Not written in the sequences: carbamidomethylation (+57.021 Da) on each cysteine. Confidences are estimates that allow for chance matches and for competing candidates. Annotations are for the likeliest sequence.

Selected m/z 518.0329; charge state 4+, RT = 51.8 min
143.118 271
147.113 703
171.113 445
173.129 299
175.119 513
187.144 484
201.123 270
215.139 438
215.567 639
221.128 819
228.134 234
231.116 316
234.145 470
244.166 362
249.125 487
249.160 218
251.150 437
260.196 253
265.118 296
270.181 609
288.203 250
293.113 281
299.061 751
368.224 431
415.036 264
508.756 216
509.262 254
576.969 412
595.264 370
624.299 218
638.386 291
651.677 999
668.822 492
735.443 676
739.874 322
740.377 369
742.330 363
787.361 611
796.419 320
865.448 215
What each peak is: [(147.113, "y1"), (215.139, "y4-NH3²⁺"), (228.134, "b2"), (234.145, "y2"), (368.224, "y10³⁺"), (576.969, "y15³⁺"), (739.874, "y13²⁺"), (740.377, "y13²⁺ 13C"), (796.419, "y14²⁺")]
Rank 1: VQLHISCEGLKDKDVLSK (strong)
PTMs: only the fixed ones; Chemical formula: C89H153N25O29S; Calculated monoisotopic mass: 2068.0987 Da; Precursor error: +1.8 ppm; Bond coverage: 7 of 17; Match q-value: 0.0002

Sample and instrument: Peptides were produced with trypsin as the protease. The measurements used Q Exactive HF-X as the mass spectrometer and HCD for fragmentation.